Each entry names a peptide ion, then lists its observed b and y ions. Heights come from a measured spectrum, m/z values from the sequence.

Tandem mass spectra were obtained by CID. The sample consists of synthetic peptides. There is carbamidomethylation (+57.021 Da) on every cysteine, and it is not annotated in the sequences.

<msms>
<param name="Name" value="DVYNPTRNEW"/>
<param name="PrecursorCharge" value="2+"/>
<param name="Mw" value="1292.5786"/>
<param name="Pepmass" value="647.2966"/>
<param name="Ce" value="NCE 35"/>
<MZ>802.384 540.249 1089.496 916.427 846.410 492.209 545.252 378.166 205.097 448.183 1079.490 960.453 604.284 589.262 215.103 334.140 401.696 458.717 690.309 705.331</MZ>
<int>100.0 63.0 53.0 39.0 29.0 25.0 23.0 12.0 11.0 11.0 10.0 8.0 7.0 6.0 5.0 4.0 4.0 4.0 4.0 4.0</int>
<ann>"y6" "y8(2+)" "b9" "y7" "b7" "b4" "b9(2+)" "b3" "y1" "y3" "y8" "b8" "y4" "b5" "b2" "y2" "y6(2+)" "y7(2+)" "b6" "y5"</ann>
</msms>

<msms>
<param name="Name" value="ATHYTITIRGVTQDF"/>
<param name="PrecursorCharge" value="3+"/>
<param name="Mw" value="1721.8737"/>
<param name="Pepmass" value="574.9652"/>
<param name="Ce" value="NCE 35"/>
<MZ>779.405 607.338 721.891 657.862 529.293 557.804 510.219 281.113 409.172 666.309 166.086 518.775 473.214 687.346</MZ>
<int>100.0 36.0 28.0 16.0 11.0 11.0 9.0 7.0 3.0 3.0 2.0 2.0 1.0 1.0</int>
<ann>"b14(2+)" "b11(2+)" "b13(2+)" "b12(2+)" "b9(2+)" "b10(2+)" "y4" "y2" "y3" "y6" "y1" "y9(2+)" "b4" "b6"</ann>
</msms>

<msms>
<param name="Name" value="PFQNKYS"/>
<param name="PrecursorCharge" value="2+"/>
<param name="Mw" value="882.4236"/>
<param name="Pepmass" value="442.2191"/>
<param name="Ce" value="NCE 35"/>
<MZ>389.698 639.310 245.128 615.325 786.378 269.113 373.187 511.251 393.693 397.208 487.230 778.388 320.158</MZ>
<int>100.0 72.0 52.0 42.0 36.0 34.0 32.0 27.0 10.0 9.0 9.0 8.0 1.0</int>
<ann>"b6(2+)" "y5" "b2" "b5" "y6" "y2" "b3" "y4" "y6(2+)" "y3" "b4" "b6" "y5(2+)"</ann>
</msms>

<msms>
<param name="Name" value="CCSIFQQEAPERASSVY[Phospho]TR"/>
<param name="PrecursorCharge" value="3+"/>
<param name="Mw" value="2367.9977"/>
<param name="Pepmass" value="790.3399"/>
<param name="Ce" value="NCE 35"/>
<MZ>1024.975 925.912 623.285 924.917 876.377 574.758 658.803 981.459 321.069 753.827 408.101 723.325 521.185 668.253 1124.450 1104.991 510.237 519.196 851.383 1053.413 1245.562 276.167 432.187 618.265 705.297 863.366 1019.467 1097.950 1047.427</MZ>
<int>100.0 85.0 76.0 70.0 57.0 46.0 46.0 35.0 27.0 20.0 17.0 13.0 12.0 12.0 11.0 10.0 8.0 6.0 5.0 5.0 5.0 4.0 4.0 3.0 3.0 3.0 3.0 3.0 2.0</int>
<ann>"y17(2+)" "b16(2+)" "y10(2+)" "y15(2+)" "b15(2+)" "y9(2+)" "y11(2+)" "y16(2+)" "b2" "b12(2+)" "b3" "y12(2+)" "b4" "b5" "b9" "y18(2+)" "y8(2+)" "y3" "y14(2+)" "b8" "y10" "y2" "y7(2+)" "y4" "y5" "y7" "y8" "b18(2+)" "b17(2+)"</ann>
</msms>

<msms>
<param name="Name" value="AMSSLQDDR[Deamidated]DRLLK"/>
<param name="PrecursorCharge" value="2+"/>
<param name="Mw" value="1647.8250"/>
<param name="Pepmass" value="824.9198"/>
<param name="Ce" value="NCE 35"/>
<MZ>529.382 644.409 848.345 916.521 801.494 733.319 1120.458 1502.727 723.881 1031.548 1159.607 1389.643 680.365 695.325 751.867 490.233 618.292 636.849 1276.559 789.401 373.281 516.278 580.307 638.783 260.197 1272.691 377.149 290.117 1005.431 1359.723 1446.755 458.764</MZ>
<int>100.0 89.0 65.0 56.0 55.0 40.0 40.0 34.0 29.0 20.0 20.0 18.0 16.0 16.0 15.0 13.0 12.0 11.0 10.0 8.0 7.0 7.0 7.0 7.0 6.0 5.0 4.0 3.0 3.0 2.0 2.0 1.0</int>
<ann>"y4" "y5" "b8" "y7" "y6" "b7" "b10" "b13" "y12(2+)" "y8" "y9" "b12" "y11(2+)" "b12(2+)" "b13(2+)" "b5" "b6" "y10(2+)" "b11" "y13(2+)" "y3" "y8(2+)" "y9(2+)" "b11(2+)" "y2" "y10" "b4" "b3" "b9" "y11" "y12" "y7(2+)"</ann>
</msms>

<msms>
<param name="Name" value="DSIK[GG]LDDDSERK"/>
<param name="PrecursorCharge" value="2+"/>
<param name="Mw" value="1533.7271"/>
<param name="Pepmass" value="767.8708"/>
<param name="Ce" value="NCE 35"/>
<MZ>977.453 710.357 610.299 749.342 634.315 864.369 519.289 666.841 901.426 786.399 1016.453 671.372 1219.591 558.288 303.214 694.818 1232.528 1388.629 616.768 432.257 316.150 375.175 489.230 1332.675</MZ>
<int>100.0 97.0 93.0 92.0 73.0 71.0 55.0 48.0 32.0 25.0 24.0 23.0 23.0 20.0 19.0 13.0 9.0 8.0 6.0 4.0 3.0 3.0 2.0 1.0</int>
<ann>"y8" "y11(2+)" "y9(2+)" "y6" "y5" "y7" "y4" "y10(2+)" "b7" "b6" "b8" "b5" "y9" "b4" "y2" "b11(2+)" "b10" "b11" "b10(2+)" "y3" "b3" "y6(2+)" "y8(2+)" "y10"</ann>
</msms>